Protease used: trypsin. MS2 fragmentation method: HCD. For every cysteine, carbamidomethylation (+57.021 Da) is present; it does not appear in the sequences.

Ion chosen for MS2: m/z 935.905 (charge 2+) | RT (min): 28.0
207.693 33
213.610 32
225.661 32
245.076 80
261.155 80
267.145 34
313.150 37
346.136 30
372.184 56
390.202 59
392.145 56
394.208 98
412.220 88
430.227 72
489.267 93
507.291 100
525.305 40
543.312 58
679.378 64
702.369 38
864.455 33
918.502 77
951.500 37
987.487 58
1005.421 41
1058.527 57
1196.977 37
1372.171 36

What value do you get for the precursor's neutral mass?
The m/z less the proton mass (1.00728), all multiplied by 2, is 1869.795 Da.

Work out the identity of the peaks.
245.076 (b2) | 261.155 (y2) | 372.184 (y3-H2O) | 390.202 (y3) | 392.145 (b3) | 489.267 (y4) | 702.369 (y6) | 987.487 (y9) | 1058.527 (y10)

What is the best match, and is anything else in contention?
{"EDFFNCAGNNNVVENK": "99%"}

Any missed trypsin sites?
None were missed.

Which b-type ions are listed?
b2 and b3.